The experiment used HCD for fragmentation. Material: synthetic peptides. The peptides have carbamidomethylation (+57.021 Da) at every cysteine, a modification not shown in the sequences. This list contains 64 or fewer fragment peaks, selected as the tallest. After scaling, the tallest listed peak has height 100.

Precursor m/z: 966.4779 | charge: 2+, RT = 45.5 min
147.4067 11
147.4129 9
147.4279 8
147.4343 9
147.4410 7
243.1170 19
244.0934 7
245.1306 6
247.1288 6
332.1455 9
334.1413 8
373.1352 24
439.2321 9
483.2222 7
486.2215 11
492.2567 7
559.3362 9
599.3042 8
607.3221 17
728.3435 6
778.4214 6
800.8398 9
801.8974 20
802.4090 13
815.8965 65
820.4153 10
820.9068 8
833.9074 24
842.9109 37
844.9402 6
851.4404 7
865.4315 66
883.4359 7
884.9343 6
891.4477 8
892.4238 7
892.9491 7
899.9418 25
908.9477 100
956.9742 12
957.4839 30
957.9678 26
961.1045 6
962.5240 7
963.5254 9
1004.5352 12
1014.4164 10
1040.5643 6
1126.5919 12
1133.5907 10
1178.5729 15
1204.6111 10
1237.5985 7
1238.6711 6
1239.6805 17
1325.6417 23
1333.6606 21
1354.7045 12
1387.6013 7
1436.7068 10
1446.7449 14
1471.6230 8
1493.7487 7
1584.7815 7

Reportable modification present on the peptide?
No modifications to list.

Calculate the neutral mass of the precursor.
It is 1930.941 Da, since (m/z − 1.00728) × 2 gives that value.

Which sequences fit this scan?
DQEILEAELHFPAHVSP [very strong]

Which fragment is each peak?
908.9477 -> b_16++ | 865.4315 -> b_15++ | 815.8965 -> b_14++ | 957.4839 -> parent-H2O++ | 957.9678 -> parent-NH3++ | 899.9418 -> b_16-H2O++ | 373.1352 -> b_3 | 1325.6417 -> b_11 | 1333.6606 -> y_12 | 607.3221 -> y_6 | 1178.5729 -> b_10 | 1446.7449 -> y_13 | 1004.5352 -> y_9 | 486.2215 -> b_4 | 1133.5907 -> y_10 | 1204.6111 -> y_11 | 439.2321 -> y_4 | 891.4477 -> y_8 | 599.3042 -> b_5 | 1493.7487 -> b_13 | 244.0934 -> b_2 | 492.2567 -> y_5-H2O | 844.9402 -> y_15++ | 728.3435 -> b_6 | 245.1306 -> int. FP

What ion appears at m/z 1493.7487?
m/z 1493.7487 = b_13; the first 13 residues (DQEILEAELHFPA), charge 1+.

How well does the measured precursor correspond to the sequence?
The computed m/z is 966.4785; the error is therefore -0.6 ppm.

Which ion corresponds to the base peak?
The annotation at m/z 908.9477 is b_16++, which stands for the first 16 residues (DQEILEAELHFPAHVS), charge 2+.

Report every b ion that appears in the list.
b2, b3, b4, b5, b6, b10, b11, b13, b14, b15 and b16.